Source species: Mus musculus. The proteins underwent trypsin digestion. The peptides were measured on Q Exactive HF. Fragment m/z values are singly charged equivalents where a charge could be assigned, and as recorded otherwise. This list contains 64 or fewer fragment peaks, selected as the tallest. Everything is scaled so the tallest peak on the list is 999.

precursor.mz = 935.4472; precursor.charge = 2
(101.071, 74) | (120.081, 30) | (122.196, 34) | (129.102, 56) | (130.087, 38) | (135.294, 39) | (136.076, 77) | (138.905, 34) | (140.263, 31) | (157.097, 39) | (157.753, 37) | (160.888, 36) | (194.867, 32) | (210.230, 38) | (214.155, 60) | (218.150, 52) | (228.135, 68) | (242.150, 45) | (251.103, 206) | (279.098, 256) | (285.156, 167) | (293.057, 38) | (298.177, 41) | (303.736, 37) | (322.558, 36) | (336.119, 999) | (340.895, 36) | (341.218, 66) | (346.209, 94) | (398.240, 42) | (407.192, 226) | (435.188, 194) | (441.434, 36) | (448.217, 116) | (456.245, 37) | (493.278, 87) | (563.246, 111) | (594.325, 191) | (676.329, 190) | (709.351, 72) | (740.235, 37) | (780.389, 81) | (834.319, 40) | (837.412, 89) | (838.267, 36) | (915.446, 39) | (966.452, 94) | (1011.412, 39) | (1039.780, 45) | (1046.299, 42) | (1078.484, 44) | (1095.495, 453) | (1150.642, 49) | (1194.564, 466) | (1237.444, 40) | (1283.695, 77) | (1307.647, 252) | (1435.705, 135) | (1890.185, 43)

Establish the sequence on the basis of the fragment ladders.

The 2+ precursor ion, m/z 935.4472, has neutral mass 1868.880 Da.

y series (read from the C-terminus; start 19.018, water plus a proton):
y2 218.150: +199.132 = a gap, perhaps A + K
y3 346.209: +128.059 = Q
y4 493.278: +147.069 = F
y5 594.325: +101.047 = T
y6 709.351: +115.026 = D
y7 780.389: +71.038 = A
y8 837.412: +57.023 = G
y9 966.452: +129.040 = E
y10 1095.495: +129.043 = E
y11 1194.564: +99.069 = V
y12 1307.647: +113.083 = L/I
y13 1435.705: +128.058 = Q
Taking the last y ion from MH+ leaves 434.18 = a stretch of undetermined residues

b ions in order from the N-terminus, measured from a proton (1.007):
b2 279.098: +278.091 = a gap, perhaps D + Y, or F + M, or M + M(+15.99)
b3 336.119: +57.021 = G
b4 435.188: +99.069 = V
b5 563.246: +128.058 = Q
b6 676.329: +113.083 = L/I

Together the steps give [gap 278.091]GVQLVEEGADTFQ[gap 199.132], with each open stretch written as its mass. Leu and Ile weigh the same, so both are written L.

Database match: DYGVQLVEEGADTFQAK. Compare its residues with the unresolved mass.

- DY: calculated 278.090, observed 278.091
- AK: calculated 199.132, observed 199.132
Total: 1868.879 Da calculated, 1868.880 Da from the precursor.

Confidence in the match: high, 99%
Interpreted peaks: 336.119 [b3], 1194.564 [y11], 1095.495 [y10], 279.098 [b2], 1307.647 [y12], 407.192 [a4], 251.103 [a2], 435.188 [b4], 594.325 [y5], 676.329 [b6], 285.156 [GVQ internal], 1435.705 [y13], 448.217 [YGVQ internal], 563.246 [b5], 966.452 [y9], 346.209 [y3], 837.412 [y8], 493.278 [y4], 780.389 [y7], 136.076 [imm Y], 101.071 [imm Q], 709.351 [y6], 228.135 [VQ internal], 341.218 [VQL internal], 214.155 [QL-CO internal], 129.102 [y1-H2O], 218.150 [y2], 242.150 [QL internal], 398.240 [GVQL internal], 157.097 [GV internal], 130.087 [y1-NH3], 120.081 [imm F]